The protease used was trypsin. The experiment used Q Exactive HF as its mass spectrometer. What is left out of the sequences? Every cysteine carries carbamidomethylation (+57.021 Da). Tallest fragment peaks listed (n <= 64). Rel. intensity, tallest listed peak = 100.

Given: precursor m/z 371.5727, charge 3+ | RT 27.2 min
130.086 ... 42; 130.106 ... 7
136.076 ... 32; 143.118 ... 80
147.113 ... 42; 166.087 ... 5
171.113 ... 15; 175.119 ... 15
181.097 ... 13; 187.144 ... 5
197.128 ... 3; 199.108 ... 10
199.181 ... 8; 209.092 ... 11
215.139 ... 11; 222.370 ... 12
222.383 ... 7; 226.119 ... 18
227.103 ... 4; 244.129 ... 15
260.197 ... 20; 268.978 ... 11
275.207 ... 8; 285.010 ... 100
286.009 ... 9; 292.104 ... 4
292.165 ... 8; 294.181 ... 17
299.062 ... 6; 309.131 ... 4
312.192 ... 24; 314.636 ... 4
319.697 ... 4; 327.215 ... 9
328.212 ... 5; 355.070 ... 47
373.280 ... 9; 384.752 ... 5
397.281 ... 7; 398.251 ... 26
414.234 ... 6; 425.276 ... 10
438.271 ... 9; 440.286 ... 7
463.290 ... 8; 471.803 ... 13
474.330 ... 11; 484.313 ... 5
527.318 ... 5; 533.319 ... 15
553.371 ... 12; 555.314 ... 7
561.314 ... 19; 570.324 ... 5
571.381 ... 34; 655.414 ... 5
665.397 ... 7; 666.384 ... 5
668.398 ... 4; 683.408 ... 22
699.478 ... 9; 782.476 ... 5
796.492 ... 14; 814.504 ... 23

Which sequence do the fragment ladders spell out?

Precursor record: m/z 371.5727 | charge 3+ | neutral mass 1111.696 Da.

Reading the y ions from the C-terminus, with water plus a proton (19.018) as the start:
y1 147.113: +128.095 = K
y2 260.197: +113.084 = L/I
y3 373.280: +113.083 = L/I
y4 474.330: +101.050 = T
y5 571.381: +97.051 = P
y6 699.478: +128.097 = K
y7 814.504: +115.026 = D
The whole peptide (MH+) lies 298.20 above the last y ion, matching unidentified residues

b-ion series, N-terminus onward, starting at 1.007 (a proton):
b2 171.113: +170.106 = a mass that would fit A + V, or G + L/I
b4 414.234: +243.121 = a mass that would fit D + K, or R + S

The complement of y 814.504 lies 128.09 from b 171.113: K

Sequence with mass gaps: [gap 170.106]KDKPTLLK. Any L could be I.

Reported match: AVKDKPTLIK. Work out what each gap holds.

170.106 Da is AV, whose residues add up to 170.106.
Whole peptide: calculated 1111.696 Da, measured 1111.696.

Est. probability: 99%
Fragment annotation:
ion	m/z
y(1)	147.113
y(2)	260.197
y(3)	373.280
y(3)++	187.144
y(4)	474.330
y(5)	571.381
y(6)	699.478
y(7)	814.504
y(8)++	471.803
b(2)	171.113
b(4)	414.234
y(1)-NH3	130.086
y(5)-H2O	553.371
y(7)-H2O	796.492
y(8)-NH3++	463.290
b(4)-NH3++	199.108
a(2)	143.118
internal-PTL-H2O	294.181
internal-PTL	312.192
internal-PTLI	425.276
internal-KPTL	440.286